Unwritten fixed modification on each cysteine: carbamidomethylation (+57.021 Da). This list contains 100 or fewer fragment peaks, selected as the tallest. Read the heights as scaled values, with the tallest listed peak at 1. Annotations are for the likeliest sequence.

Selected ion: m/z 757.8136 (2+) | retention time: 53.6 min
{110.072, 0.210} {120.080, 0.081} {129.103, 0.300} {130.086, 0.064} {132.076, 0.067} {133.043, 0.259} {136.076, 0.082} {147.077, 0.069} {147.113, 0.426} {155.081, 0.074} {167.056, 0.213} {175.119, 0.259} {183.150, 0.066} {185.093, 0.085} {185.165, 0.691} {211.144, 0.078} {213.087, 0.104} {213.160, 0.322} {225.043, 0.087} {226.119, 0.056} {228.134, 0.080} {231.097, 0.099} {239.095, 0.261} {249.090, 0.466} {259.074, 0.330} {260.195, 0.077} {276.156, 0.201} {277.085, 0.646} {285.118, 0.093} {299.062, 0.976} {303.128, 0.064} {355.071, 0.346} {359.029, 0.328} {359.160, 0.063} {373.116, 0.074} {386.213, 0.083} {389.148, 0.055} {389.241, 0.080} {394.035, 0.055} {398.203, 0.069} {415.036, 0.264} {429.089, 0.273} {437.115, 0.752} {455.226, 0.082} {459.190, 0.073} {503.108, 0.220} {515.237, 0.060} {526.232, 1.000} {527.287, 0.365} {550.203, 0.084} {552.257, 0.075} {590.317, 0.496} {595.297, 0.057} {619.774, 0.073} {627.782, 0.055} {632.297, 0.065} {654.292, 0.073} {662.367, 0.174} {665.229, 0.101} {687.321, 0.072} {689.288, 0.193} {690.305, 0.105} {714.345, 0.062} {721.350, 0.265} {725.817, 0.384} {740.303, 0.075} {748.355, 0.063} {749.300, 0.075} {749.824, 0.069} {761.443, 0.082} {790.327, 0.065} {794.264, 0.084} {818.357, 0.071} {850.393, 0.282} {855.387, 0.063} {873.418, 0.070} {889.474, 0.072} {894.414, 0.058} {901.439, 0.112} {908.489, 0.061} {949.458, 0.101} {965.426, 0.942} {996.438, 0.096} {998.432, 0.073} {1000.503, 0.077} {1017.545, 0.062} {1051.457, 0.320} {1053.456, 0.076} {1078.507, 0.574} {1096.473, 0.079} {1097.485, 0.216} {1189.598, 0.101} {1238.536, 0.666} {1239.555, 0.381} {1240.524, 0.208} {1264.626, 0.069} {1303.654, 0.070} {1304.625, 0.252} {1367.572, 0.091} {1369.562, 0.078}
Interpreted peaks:
- y1-H2O+, 129.10
- y1-NH3+, 130.09
- imm. C(cam), 133.04
- y1+, 147.11
- b2-CH4SO+, 213.09
- a2+, 249.09
- b2-H2O+, 259.07
- y2+, 276.16
- b2+, 277.09
- b3-CH4SO+, 373.12
- int. CLD, 389.15
- y3+, 389.24
- b3+, 437.12
- b4+, 550.20
- y5+, 590.32
- y10++, 619.77
- b5+, 665.23
- y6+, 721.35
- precursor-CH4SO++, 725.82
- precursor-NH3++, 749.30
- b6+, 794.26
- y7+, 850.39
- y8+, 965.43
- y9+, 1078.51
- y10+, 1238.54
- y11+, 1367.57
Peptide call: M(+15.99)ECLDEMSNLEK (99%)
Theoretical neutral mass: 1513.6099 Da
Precursor mass error: +1.8 ppm
Explained intensity: 41%
Source protein: Breast cancer metastasis-suppressor 1-like protein (BRMS1L, Q5PSV4)
Species: Homo sapiens
Neutral mass: 1513.613 Da
Residues the ladder does not order: S8-N9

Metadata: The sample was taken from Homo sapiens. Sample details: strain: U2OS; treatment: hydroxyurea; time: 2 h; extract: His10-SUMO-2 conjugate purification (denaturing). The proteins were cleaved with trypsin. Ions fragmented via HCD.